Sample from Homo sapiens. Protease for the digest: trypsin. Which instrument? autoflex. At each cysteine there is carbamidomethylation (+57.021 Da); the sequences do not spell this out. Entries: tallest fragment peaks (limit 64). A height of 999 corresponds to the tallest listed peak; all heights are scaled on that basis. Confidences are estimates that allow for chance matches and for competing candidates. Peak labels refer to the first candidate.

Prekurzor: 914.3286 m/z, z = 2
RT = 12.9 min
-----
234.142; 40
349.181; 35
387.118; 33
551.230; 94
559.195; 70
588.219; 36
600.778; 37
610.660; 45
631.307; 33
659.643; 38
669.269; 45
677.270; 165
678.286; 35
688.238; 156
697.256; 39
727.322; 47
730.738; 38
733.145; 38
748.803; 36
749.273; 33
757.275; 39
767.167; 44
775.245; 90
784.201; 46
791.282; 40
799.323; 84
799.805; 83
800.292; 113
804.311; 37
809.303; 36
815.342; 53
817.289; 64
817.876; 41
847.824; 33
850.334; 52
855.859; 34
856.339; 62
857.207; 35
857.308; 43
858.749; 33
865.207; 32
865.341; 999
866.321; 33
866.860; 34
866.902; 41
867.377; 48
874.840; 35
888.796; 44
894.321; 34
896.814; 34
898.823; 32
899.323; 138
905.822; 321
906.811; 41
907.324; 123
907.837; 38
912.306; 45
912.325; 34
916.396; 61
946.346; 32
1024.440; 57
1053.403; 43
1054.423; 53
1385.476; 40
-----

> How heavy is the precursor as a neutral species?
It is 1826.643 Da, since (m/z − 1.00728) × 2 gives that value.

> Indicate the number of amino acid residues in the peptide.
Peptide length = 16 residues.

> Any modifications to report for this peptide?
Yes, phosphorylation on S11.

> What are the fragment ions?
ion	m/z
y2+	234.142
y5+	551.230
y7+	775.245
y8+	912.306
y14++	799.805
y15++	857.308
b5+	559.195
b6+	688.238
b7+	817.289
b9+	1053.403
y7-H3PO4+	677.270
y14-NH3++	791.282
b8-NH3+	899.323
precursor-H3PO4++	865.341
precursor-NH3++	905.822

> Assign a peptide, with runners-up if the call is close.
NDVDDEEVHGS(ph)SDDSK [0.85]; NDVDDEEVHGSS(ph)DDSK [0.10]
The peaks do not settle the modification site.

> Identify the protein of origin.
Centromere protein C (CENPC, Q03188), residues 699 to 714.

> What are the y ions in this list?
y2, y5, y7, y8, y14 and y15.

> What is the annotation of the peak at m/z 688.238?
The m/z 688.238 peak is b6+, meaning the first 6 residues (NDVDDE), charge 1+.

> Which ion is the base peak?
m/z 865.341 is due to precursor-H3PO4++, that is, the whole peptide after loss of phosphoric acid.